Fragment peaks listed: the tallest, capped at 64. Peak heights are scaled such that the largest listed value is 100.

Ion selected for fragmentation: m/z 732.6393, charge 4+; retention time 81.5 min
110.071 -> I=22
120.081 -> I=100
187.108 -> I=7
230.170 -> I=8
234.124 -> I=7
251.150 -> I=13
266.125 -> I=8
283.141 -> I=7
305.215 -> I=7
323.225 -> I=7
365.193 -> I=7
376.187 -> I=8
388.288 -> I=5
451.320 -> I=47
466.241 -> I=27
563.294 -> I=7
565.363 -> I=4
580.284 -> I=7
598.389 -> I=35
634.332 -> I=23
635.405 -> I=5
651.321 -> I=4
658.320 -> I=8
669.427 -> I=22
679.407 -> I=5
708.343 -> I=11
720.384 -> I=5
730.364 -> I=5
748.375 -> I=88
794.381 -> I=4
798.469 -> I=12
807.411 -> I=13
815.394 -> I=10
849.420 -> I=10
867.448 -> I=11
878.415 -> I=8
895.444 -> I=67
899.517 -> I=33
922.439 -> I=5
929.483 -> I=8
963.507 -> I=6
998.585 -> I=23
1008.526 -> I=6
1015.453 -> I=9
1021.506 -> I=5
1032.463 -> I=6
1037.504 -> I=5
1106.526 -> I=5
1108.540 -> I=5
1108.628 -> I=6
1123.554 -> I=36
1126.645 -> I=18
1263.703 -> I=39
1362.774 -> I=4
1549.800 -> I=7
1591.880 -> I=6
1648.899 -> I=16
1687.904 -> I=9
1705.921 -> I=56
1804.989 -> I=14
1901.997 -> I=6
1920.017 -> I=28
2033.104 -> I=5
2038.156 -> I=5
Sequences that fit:
#1 LHGGTPANFLDVGGGATVHQVTEAFK(tmtpro) | 99%
Formula: C125[13C]7H204N34[15N]2O39
Bond coverage: 21 of 25
Protein's organism: Rattus norvegicus
Precursor neutral mass: 2926.528 Da
Order not shown by the fragments: L1-H2, G15-T17
Peak annotations:
110.071	imm. H
120.081	imm. F
251.150	b2
266.125	internal-HQ
283.141	internal-PAN
305.215	whole tag
365.193	b4
376.187	internal-FLD
451.320	y1
466.241	b5
563.294	b6
598.389	y2
634.332	b7
658.320	internal-PANFLD
669.427	y3
720.384	a8
730.364	b8-H2O
748.375	b8
798.469	y4
867.448	a9
878.415	b9-NH3
895.444	b9
899.517	y5
998.585	y6
1008.526	b10
1106.526	b11-NH3
1108.628	y7-H2O
1123.554	b11
1126.645	y7
1263.703	y8
1362.774	y9
1591.880	y12
1648.899	y13
1687.904	y14-H2O
1705.921	y14
1804.989	y15
1901.997	y16-H2O
1920.017	y16
2033.104	y17

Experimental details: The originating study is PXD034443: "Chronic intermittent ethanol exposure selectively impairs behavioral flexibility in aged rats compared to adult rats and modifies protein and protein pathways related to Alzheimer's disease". Sample from Rattus norvegicus. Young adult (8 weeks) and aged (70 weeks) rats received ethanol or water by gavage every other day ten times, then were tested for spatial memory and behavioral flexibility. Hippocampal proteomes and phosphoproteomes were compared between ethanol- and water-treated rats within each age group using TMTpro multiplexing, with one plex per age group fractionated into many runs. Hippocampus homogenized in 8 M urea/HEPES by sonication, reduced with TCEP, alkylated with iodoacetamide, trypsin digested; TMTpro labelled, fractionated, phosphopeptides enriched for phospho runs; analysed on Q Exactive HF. Recorded for this sample: material: hippocampus; time: young adult (8 weeks old at start); tmt mix: ethanol gavage and water gavage rats; fraction: 3. Cleaved with trypsin. The spectra were recorded on Q Exactive HF.